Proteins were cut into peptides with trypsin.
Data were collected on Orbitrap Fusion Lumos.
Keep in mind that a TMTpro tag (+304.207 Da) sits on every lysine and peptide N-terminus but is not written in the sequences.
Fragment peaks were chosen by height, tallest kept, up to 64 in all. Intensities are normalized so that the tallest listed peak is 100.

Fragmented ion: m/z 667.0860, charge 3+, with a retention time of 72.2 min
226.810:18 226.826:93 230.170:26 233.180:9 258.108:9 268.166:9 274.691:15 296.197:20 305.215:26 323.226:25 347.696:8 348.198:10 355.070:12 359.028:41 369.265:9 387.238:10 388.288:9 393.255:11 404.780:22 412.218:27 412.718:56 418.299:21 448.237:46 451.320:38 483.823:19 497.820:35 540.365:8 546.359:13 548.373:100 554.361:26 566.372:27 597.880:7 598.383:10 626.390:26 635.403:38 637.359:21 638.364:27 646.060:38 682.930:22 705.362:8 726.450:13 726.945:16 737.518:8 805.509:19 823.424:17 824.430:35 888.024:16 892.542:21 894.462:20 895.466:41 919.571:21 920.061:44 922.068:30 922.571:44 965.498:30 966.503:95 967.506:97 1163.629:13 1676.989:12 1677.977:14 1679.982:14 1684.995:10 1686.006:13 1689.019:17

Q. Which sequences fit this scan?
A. KAWLSGLSPK
Certainty: 99%

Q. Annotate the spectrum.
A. 548.37 -> y2, 451.32 -> y1, 635.40 -> y3, 497.82 -> b3^2, 626.39 -> b6^2, 305.22 -> cleaved tag, 554.36 -> b4^2, 404.78 -> b2^2, 682.93 -> b7^2, 892.54 -> y6, 805.51 -> y5, 726.95 -> b8^2 isotope, 274.69 -> y2^2, 726.45 -> b8^2, 598.38 -> b5^2 isotope, 369.27 -> b1^2, 737.52 -> b1, 597.88 -> b5^2

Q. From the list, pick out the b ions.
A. b1, b2, b3, b4, b5, b6, b7 and b8.

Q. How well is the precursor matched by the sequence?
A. Calculated m/z 667.0889 implies an error of -4.3 ppm.

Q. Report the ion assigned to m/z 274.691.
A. For m/z 274.691, the assignment is y2^2: the last 2 residues (PK), charge 2+.